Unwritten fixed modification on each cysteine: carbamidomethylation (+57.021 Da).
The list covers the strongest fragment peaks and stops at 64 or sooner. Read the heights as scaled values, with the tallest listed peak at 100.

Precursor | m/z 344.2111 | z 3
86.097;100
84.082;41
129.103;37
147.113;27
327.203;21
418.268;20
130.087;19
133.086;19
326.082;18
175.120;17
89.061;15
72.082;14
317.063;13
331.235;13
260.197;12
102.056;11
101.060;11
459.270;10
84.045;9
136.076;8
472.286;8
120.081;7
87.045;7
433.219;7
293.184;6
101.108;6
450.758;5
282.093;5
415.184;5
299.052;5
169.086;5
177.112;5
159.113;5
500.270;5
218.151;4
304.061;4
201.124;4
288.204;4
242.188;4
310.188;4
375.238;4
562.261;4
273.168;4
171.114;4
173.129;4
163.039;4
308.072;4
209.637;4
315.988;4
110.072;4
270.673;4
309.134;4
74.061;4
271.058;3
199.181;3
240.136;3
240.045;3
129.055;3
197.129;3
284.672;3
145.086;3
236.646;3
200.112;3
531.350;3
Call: IKEELSALK
Probability correct: 0.99
Alternatives: none close
Mods: none; Chemical formula: C46H83N11O15; Precursor error: +4.3 ppm; Intensity explained: 54%; Protein: Protein CASP (COY1, P34237); Location: 345-353; Protein's organism: Saccharomyces cerevisiae; Observed mass: 1029.611 Da; Order not shown by the fragments: none
Ion assignments: y1 147.113; y1++ 74.061; y2 260.197; y3 331.235; y4 418.268; y4++ 209.637; y5 531.350; y8++ 459.270; b2 242.188; b4 500.270; y1-H2O 129.103; y1-NH3 130.087; y4-NH3++ 201.124; y8-NH3++ 450.758; b3-H2O++ 177.112; imm(E-H2O) 84.045; imm(K-NH3) 84.082; imm(L/I) 86.097; imm(K) 101.108; imm(E) 102.056

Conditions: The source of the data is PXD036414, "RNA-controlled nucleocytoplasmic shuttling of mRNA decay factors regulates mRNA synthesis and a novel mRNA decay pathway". The sample derives from Saccharomyces cerevisiae. Sample conditions: treatment: anti-FLAG pull-down (bait Xrn1-FLAG); extract: SDS-PAGE in-gel tryptic digest. The peptides result from digestion with trypsin. Precursors were fragmented using HCD; instrument: Q Exactive.